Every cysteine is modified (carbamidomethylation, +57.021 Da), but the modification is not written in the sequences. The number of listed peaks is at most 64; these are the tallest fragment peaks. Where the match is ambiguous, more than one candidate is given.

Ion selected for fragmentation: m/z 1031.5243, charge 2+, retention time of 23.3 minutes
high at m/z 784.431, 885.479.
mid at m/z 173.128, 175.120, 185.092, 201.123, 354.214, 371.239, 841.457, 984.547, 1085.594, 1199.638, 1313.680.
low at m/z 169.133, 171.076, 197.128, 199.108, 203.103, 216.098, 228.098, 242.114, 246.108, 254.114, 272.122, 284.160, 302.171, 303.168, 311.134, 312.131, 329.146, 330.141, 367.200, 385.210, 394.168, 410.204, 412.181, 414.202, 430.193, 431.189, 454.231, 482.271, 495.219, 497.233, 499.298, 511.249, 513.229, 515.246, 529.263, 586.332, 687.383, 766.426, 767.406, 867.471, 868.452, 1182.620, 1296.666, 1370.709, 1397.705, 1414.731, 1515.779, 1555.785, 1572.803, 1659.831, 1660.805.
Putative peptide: TVTTSGTTNNTVTPTSQPVR
Match probability: 0.99
Modified residues: none; Error: +0.1 ppm; Matched intensity: 84%; Bond coverage: 17 of 19; Neutral mass: 2061.034 Da; Stretches of unproven order: T1-V2, P18-V19
Interpreted peaks:
internal PV-CO	169.133
a2+	173.128
y1+	175.120
internal TT-H2O	185.092
internal PV	197.128
internal TP	199.108
b2+	201.123
internal TT	203.103
internal TN	216.098
internal TSG-H2O	228.098
internal TSG	246.108
b3-H2O+	284.160
b3+	302.171
internal TNN-H2O	312.131
internal TNN	330.141
y3-NH3+	354.214
y3+	371.239
b4-H2O+	385.210
internal TTNN	431.189
y4-NH3+	482.271
y4+	499.298
internal PTSQP	511.249
b6-H2O+	529.263
y5+	586.332
y6+	687.383
y7-H2O+	766.426
y7-NH3+	767.406
y7+	784.431
y8-H2O+	867.471
y8-NH3+	868.452
y8+	885.479
y9+	984.547
y10+	1085.594
y11-NH3+	1182.620
y11+	1199.638
y12-NH3+	1296.666
y12+	1313.680
y13-NH3+	1397.705
y13+	1414.731
y14+	1515.779
y15-NH3+	1555.785
y15+	1572.803
y16+	1659.831

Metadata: Experimental condition: run type: standard. Fragment ions were generated by HCD. Material: synthetic peptides.